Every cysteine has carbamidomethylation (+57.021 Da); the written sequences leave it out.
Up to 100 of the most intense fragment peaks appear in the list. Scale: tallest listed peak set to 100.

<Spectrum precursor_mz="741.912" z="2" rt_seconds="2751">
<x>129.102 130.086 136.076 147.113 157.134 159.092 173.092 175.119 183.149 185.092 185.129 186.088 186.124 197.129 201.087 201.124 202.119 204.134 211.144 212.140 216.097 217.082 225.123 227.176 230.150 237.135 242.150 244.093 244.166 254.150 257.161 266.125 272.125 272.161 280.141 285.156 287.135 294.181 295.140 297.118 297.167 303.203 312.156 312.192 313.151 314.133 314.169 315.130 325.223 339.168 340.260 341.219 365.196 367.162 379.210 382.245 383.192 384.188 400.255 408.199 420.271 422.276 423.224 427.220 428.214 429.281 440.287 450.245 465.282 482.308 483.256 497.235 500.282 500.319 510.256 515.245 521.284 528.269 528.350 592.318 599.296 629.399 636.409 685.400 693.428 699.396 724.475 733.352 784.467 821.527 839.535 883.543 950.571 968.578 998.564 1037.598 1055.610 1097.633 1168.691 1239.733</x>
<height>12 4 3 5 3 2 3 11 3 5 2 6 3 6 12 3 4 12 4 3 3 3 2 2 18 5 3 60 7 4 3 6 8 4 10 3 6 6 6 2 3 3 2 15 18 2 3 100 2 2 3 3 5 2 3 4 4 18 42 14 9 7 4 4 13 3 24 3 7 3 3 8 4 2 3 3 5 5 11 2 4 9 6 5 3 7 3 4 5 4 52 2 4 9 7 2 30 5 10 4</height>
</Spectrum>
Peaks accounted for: y(1)-H2O at 129.102 | y(1)-NH3 at 130.086 | y(1) at 147.113 | int AL-CO at 157.134 | int EA-CO at 173.092 | int PL-CO at 183.149 | int AL at 185.129 | y(2)-H2O at 186.124 | int PV at 197.129 | int EA at 201.087 | int LS at 201.124 | y(2) at 204.134 | int PL at 211.144 | int TK-H2O at 212.140 | a(2) at 216.097 | int SE at 217.082 | int TK at 230.150 | b(2) at 244.093 | int PVG at 254.150 | int ALS at 272.161 | a(3) at 287.135 | int PLT-H2O at 294.181 | b(3)-H2O at 297.118 | y(3) at 303.203 | int PLT at 312.192 | int SEP at 314.133 | int EAL at 314.169 | b(3) at 315.130 | int KPV at 325.223 | y(4)-H2O at 382.245 | y(4) at 400.255 | y(8)++ at 420.271 | int LSEP at 427.220 | b(4) at 428.214 | int PLTK at 440.287 | b(5)-H2O at 497.235 | b(5) at 515.245 | y(5) at 528.350 | y(6) at 629.399 | int PLTKPV at 636.409 | y(7)-H2O at 724.475 | y(8)-H2O at 821.527 | y(8) at 839.535 | y(9)-H2O at 950.571 | y(9) at 968.578 | y(10)-H2O at 1037.598 | y(10) at 1055.610 | y(11) at 1168.691 | y(12) at 1239.733
Peptide call: (carb)-AEALSEPLTKPVGK (confident, 99%)
Calculated monoisotopic mass: 1481.8090 Da
Neutral mass: 1481.809 Da
Residues whose order the peaks leave open: A1-E2, P7-L8

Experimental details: In terms of species, the sample is from Homo sapiens. Conditions of this sample: clinical group: histologically normal; time: adult; material: CD4+ T cells; extract: basic reversed-phase peptide fractionation; method: basic reversed-phase fractionation, LTQ Orbitrap Elite; fraction: 03. Protease used: trypsin. MS/MS fragmentation: HCD.